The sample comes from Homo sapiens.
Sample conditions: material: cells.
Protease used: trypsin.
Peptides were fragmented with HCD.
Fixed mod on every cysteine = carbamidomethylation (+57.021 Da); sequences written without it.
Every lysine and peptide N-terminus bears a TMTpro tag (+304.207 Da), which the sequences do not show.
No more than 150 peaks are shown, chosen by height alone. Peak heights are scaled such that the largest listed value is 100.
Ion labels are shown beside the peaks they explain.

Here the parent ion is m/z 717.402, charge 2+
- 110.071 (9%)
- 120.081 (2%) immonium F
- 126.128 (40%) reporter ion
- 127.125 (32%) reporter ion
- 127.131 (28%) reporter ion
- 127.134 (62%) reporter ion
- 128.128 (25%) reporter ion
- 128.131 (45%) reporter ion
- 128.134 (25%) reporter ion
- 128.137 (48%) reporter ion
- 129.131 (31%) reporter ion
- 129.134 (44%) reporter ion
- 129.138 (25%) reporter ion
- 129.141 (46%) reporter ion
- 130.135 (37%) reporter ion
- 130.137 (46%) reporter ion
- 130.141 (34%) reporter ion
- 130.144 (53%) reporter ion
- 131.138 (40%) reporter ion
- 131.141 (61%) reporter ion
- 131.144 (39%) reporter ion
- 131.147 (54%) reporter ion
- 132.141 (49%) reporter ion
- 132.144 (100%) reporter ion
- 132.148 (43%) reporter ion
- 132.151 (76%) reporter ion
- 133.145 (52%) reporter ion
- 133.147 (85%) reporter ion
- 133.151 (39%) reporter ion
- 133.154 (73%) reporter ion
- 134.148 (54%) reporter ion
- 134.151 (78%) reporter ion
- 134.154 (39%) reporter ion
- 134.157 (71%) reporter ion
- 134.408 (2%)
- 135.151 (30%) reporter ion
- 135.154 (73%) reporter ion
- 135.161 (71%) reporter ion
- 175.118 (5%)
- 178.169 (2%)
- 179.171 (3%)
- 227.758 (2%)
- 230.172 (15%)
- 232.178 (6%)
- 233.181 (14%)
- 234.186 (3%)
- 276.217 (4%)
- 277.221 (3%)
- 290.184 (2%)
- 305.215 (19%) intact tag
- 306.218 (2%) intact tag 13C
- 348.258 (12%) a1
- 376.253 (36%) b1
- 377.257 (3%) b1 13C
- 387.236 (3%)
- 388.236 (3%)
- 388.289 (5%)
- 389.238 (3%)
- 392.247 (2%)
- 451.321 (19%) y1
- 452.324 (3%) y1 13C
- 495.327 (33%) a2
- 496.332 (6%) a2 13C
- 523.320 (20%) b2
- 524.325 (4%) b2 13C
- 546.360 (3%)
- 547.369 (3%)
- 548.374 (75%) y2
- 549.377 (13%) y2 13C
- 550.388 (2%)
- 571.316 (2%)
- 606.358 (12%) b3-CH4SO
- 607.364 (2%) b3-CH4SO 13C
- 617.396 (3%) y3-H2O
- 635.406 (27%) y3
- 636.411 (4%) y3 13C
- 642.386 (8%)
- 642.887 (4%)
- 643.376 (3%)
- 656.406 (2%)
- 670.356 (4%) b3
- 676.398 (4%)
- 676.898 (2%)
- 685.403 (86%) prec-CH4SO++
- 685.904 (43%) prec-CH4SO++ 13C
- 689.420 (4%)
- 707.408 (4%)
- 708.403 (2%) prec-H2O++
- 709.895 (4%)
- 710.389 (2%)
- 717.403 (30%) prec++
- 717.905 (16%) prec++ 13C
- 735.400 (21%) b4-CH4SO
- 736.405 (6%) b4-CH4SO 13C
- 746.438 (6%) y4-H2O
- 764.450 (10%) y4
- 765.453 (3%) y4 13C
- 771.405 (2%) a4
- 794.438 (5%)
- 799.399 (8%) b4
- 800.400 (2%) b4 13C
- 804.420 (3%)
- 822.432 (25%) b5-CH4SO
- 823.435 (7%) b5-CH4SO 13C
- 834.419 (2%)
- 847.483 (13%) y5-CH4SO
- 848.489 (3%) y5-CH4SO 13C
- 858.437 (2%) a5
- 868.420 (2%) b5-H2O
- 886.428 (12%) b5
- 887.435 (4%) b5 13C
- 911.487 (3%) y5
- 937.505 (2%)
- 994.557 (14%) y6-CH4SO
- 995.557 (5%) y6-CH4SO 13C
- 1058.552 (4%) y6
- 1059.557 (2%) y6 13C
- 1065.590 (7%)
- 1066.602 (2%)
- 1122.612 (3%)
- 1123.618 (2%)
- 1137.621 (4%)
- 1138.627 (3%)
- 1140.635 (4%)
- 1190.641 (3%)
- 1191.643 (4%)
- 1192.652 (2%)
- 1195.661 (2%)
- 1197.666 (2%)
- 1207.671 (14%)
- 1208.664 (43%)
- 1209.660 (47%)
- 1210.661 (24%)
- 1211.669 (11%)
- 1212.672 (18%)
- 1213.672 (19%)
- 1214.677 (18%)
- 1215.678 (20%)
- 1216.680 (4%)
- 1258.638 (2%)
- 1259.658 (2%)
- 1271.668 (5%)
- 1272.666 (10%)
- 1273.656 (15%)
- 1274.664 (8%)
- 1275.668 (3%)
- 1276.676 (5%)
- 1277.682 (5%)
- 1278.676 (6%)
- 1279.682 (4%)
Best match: AFM[+15.9949]ESPK [0.99]
Modified residues: oxidation on M3
Theoretical neutral mass: 1432.7881 Da
Intensity explained: 84%
Backbone bonds with an ion: 6 of 6
From protein: Proliferation marker protein Ki-67 (MKI67, P46013)
Residues: 1675-1681
Protein's organism: Homo sapiens